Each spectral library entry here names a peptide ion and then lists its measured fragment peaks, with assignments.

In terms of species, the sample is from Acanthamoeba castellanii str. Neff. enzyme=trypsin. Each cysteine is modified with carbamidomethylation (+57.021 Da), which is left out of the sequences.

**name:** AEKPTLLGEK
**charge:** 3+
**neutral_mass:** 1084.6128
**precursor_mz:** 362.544
  102.055   14 [imm(E)]
  104.053   15
  110.072   21
  120.081   13
  129.102   100 [y1-H2O]
  130.086   31 [y1-NH3]
  136.075   7
  147.113   58 [y1]
  155.081   6
  159.077   7 [int GE-CO]
  171.077   8
  172.116   6
  173.092   21 [a2]
  175.119   8
  183.113   5
  187.072   5 [int GE]
  195.088   7
  199.108   4 [int PT]
  201.086   9 [b2]
  201.123   7
  217.137   11
  219.080   5
  223.634   6 [y4++]
  229.120   4
  240.134   24
  251.046   4
  258.144   14 [y2-H2O]
  276.154   10 [y2]
  294.180   8 [int PTL-H2O]
  309.190   4 [int KPT-H2O]
  312.193   9 [int PTL]
  327.204   7 [int KPT]
  333.176   87 [y3]
  341.218   11
  379.228   6 [y7++]
  412.293   4
  419.756   5
  440.287   8 [int KPTL]
  443.241   5
  446.261   76 [y4]
  477.268   5
  484.239   5
  494.271   9
  495.275   23
  509.270   15 [b5-H2O]
  527.282   27 [b5]
  559.344   13 [y5]
  577.334   7
  592.293   11
  594.359   11
  597.322   6
  609.297   6
  610.301   26
  612.373   12 [a6]
  622.355   11 [b6-H2O]
  640.367   30 [b6]
  645.370   6
  660.386   9 [y6]
  739.430   6 [y7-H2O]
  757.444   55 [y7]
  787.440   4
  789.446   6
  839.451   8
  885.537   11 [y8]
P(correct): 99%

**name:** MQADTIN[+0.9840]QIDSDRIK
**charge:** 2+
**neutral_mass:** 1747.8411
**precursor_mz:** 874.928
  104.053   33 [imm(M)]
  129.102   14 [y1-H2O]
  136.076   14
  147.113   9 [y1]
  149.074   21
  175.119   8
  178.053   19
  187.108   10
  210.025   90
  212.022   9
  215.103   5
  233.129   5
  241.997   8
  243.080   12 [b2-NH3]
  260.106   50 [b2]
  272.125   6
  298.140   9
  315.131   5 [int QAD]
  331.143   14 [b3]
  376.150   6
  399.199   5
  411.223   8
  416.298   15 [y3]
  446.171   13 [b4]
  547.215   7 [b5]
  548.319   6
  558.295   10
  614.352   42
  618.357   29 [y5]
  622.335   5
  642.299   5
  723.377   9
  733.384   31 [y6]
  775.333   5 [b7]
  800.406   6 [y14-H2O++]
  846.466   19 [y7]
  863.439   9
  866.425   5
  881.449   26
  918.488   10
  922.484   7
  956.517   6 [y8-H2O]
  957.498   9 [y8-NH3]
  974.526   43 [y8]
  1019.536   8
  1043.575   7
  1071.529   8
  1089.556   65 [y9]
  1101.526   12
  1179.629   13
  1202.639   29 [y10]
  1301.569   9
  1303.683   32 [y11]
  1315.641   10
  1316.615   8
  1371.659   7
  1372.650   8
  1418.715   25 [y12]
  1471.727   9 [y13-H2O]
  1489.752   100 [y13]
  1600.770   18 [y14-NH3]
  1617.812   8 [y14]
  1713.831   18
  1730.839   16
P(correct): 99%

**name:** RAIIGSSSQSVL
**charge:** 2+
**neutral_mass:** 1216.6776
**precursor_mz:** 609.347
  101.072   4 [imm(Q)]
  104.053   4
  110.072   3
  120.081   4
  129.103   6
  132.102   3 [y1]
  136.076   6
  141.066   3
  141.102   2
  147.113   2
  159.092   4
  159.113   6 [int SV-CO]
  175.119   3
  187.072   4
  187.108   5 [int SV]
  198.087   7 [int SQ-H2O]
  210.025   7
  215.139   3
  216.098   4 [int SQ]
  231.170   6 [y2]
  244.166   3
  285.119   4
  300.156   2
  341.230   7 [b3]
  365.053   3
  367.050   3
  426.319   2 [a4]
  454.314   13 [b4]
  471.263   3
  511.335   4 [b5]
  580.356   2 [b6-H2O]
  598.368   11 [b6]
  667.391   10 [b7-H2O]
  685.400   16 [b7]
  716.344   4
  717.347   7
  718.402   2
  736.409   6
  754.422   10 [b8-H2O]
  772.431   20 [b8]
  774.411   3
  789.452   3
  799.443   2
  803.377   5
  804.381   13
  845.452   3
  864.469   4
  872.495   6 [a9]
  882.469   4
  887.494   3
  888.497   9
  900.490   16 [b9]
  917.467   3
  933.491   5
  941.507   4
  942.508   14
  951.510   9
  955.514   3
  959.532   12 [a10]
  969.511   100 [b10-H2O]
  987.522   43 [b10]
  1040.585   3
  1058.597   3 [a11]
  1086.597   3 [b11]
P(correct): 99%

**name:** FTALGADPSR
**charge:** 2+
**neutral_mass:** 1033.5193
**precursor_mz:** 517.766
  102.056   7
  120.081   37 [imm(F)]
  123.988   6
  127.086   9
  129.102   28
  130.087   7
  133.061   6
  136.076   25
  143.118   5
  147.113   10
  156.071   7
  157.134   11 [int AL-CO]
  173.129   8
  175.119   21 [y1]
  176.020   7
  176.107   15
  178.053   8
  185.128   9 [int AL]
  197.128   6
  199.181   8
  210.025   100
  212.021   5
  215.139   7
  219.136   15
  221.128   26 [a2]
  231.113   37 [b2-H2O]
  232.127   6
  232.138   6
  249.122   13 [b2]
  258.161   9
  286.155   40
  289.997   4
  302.150   35 [b3-H2O]
  306.083   10
  308.067   6
  317.176   5
  320.161   7 [b3]
  331.209   8
  342.178   5 [y3-NH3]
  359.204   80 [y3]
  373.167   5
  402.247   4
  430.278   5
  446.262   5
  450.246   9
  451.230   5
  474.232   5 [y4]
  508.245   5
  508.781   8
  509.265   7
  545.265   6 [y5]
  549.309   9
  602.289   81 [y6]
  616.377   7
  626.296   5
  637.324   12
  715.373   38 [y7]
  738.374   6
  776.411   8
  786.410   59 [y8]
  792.433   7
  809.401   7
  851.456   6
  887.464   9 [y9]
P(correct): 99%

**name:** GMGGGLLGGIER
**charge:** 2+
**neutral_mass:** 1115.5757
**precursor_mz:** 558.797
  104.053   4 [imm(M)]
  110.072   8
  113.071   38
  120.081   12
  129.103   12
  130.087   3
  136.076   6
  147.113   4
  157.134   15
  161.074   25 [a2]
  175.119   14 [y1]
  185.129   12
  185.164   2
  189.069   12 [b2]
  199.180   3
  201.124   4
  210.026   8
  225.069   5
  228.135   4 [int GGL]
  246.092   3 [b3]
  257.161   7
  284.135   6
  284.198   2 [int GLL]
  285.157   6 [int GGGL]
  285.228   3
  295.177   2
  304.161   3 [y2]
  317.176   4
  323.171   5
  342.177   2
  370.246   4
  373.281   3
  380.195   2
  397.219   6
  398.235   2
  428.199   3
  445.224   6 [a6]
  455.207   5 [b6-H2O]
  473.219   2 [b6]
  474.268   12 [y4]
  531.289   77 [y5]
  568.293   3 [b7-H2O]
  589.288   2
  605.219   2
  620.305   4
  632.363   7
  644.373   70 [y6]
  717.338   2
  719.374   3
  757.456   11 [y7]
  758.450   2
  769.443   3
  814.477   19 [y8]
  818.442   14
  830.426   2
  832.442   2
  833.430   3
  863.431   3
  871.498   20 [y9]
  928.521   100 [y10]
  931.528   9
  1002.564   4
  1003.553   3
  1462.657   5
P(correct): 99%